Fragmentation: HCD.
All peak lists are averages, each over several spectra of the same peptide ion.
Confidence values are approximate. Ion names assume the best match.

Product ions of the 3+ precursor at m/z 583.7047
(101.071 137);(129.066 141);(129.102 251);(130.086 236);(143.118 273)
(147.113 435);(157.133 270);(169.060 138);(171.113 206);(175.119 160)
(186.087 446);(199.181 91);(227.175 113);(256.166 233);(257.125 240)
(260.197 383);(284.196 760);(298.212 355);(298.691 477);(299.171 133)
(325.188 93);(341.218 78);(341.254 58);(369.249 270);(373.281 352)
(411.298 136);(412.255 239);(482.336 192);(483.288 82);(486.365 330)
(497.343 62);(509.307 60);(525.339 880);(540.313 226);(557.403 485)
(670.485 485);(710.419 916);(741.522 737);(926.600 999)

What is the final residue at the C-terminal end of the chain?
Lysine, written K.

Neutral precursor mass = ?
1748.092 Da, where the mass equals 3 times (m/z − 1.00728).

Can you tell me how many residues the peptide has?
Length: 19 residues.

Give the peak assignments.
147.113: y1
260.197: y2
373.281: y3
486.365: y4
557.403: y5
670.485: y6
741.522: y7
926.600: y9
284.196: b3
525.339: b6
710.419: b9
129.102: y1-18
130.086: y1-17
157.133: a2
497.343: a6
129.066: internal GA
143.118: internal AV-28
171.113: internal AV
186.087: internal GQ
199.181: internal LL-28
227.175: internal LL
256.166: internal ALA
257.125: internal GQA
298.212: internal LAL
299.171: internal IGQ
341.218: internal AVLG
369.249: internal ALAL
411.298: internal LALL
101.071: imm. Q

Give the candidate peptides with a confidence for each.
[Methyl]-VAVLGAAGGIGQALALLLK (confidence 99%)

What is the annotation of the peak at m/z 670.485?
Peak at m/z 670.485, assigned y6: the last 6 residues (LALLLK), charge 1+.

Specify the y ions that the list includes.
y1, y2, y3, y4, y5, y6, y7 and y9.